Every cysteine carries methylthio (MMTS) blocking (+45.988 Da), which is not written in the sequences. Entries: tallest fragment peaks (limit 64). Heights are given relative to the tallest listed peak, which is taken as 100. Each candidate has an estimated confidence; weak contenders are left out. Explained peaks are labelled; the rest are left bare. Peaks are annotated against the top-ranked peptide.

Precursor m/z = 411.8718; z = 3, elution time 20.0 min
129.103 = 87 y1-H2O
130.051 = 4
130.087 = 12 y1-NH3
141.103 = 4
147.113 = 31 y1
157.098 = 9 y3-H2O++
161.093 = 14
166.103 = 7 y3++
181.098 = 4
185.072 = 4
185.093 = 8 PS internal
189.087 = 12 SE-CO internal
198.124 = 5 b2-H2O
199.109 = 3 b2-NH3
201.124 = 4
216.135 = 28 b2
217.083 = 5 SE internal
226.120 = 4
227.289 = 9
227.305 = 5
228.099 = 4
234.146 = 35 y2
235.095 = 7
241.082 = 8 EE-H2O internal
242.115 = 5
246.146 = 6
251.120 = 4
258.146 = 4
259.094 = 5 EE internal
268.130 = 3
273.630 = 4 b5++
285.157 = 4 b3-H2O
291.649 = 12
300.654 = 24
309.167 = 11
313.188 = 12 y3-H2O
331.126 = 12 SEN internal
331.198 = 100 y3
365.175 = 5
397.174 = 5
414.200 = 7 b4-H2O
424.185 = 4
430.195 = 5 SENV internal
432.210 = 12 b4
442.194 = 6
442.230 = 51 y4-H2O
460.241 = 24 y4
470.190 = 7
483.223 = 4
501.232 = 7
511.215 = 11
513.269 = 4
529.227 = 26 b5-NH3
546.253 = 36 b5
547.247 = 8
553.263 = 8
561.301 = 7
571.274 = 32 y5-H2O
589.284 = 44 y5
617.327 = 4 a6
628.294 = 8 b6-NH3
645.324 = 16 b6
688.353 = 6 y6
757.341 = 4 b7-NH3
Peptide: SKSENVEEPSK
Confidence: firm
Elemental formula: C50H84N14O22; Intensity explained: 76%; Cleavages seen: 8 of 10; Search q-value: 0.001; Measured neutral mass: 1232.594 Da; Order not shown by the fragments: S1-K2, S3-E4

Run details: Organism(s): Arabidopsis thaliana. Sample details: strain: Col-0; material: seedlings, 7-day-old; extract: streptavidin pull-down of biotinylated proteins, on-bead trypsin digest. Enzymatic digestion was performed using trypsin. Spectra were acquired by HCD fragmentation; the instrument was Orbitrap Exploris 480.